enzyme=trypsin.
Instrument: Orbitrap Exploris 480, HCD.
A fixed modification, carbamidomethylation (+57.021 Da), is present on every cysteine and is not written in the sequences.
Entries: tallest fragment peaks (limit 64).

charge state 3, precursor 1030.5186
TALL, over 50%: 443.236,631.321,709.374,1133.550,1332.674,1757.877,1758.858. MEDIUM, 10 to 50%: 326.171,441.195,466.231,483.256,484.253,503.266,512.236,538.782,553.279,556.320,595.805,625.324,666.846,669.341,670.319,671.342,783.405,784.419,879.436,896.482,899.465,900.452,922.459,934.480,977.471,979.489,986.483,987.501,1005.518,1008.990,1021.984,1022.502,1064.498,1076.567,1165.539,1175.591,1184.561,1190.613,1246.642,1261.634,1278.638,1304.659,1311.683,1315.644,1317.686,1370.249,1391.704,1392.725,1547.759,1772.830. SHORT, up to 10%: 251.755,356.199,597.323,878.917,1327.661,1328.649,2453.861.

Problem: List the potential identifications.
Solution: RAQQPQPQAANAAPLDDALFSDLDLPGNR
Est. probability: 0.99
Could also be: n/a

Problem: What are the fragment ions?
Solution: 443.236 = y4, 556.320 = y5, 671.342 = y6, 784.419 = y7, 899.465 = y8, 986.483 = y9, 1133.550 = y10, 1246.642 = y11, 1317.686 = y12, 1547.759 = y14, 1757.877 = y16, 879.436 = y16++, 356.199 = b3, 709.374 = b6, 934.480 = b8, 1005.518 = b9, 503.266 = b9++, 1076.567 = b10, 538.782 = b10++, 1190.613 = b11, 595.805 = b11++, 1261.634 = b12, 631.321 = b12++, 1332.674 = b13, 666.846 = b13++, 922.459 = b18++, 987.501 = b9-H2O, 1315.644 = b13-NH3, 326.171 = internal-PLD, 441.195 = internal-PLDD, 512.236 = internal-PLDDA

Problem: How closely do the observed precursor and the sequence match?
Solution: m/z (calc) = 1030.5182; error = +0.4 ppm.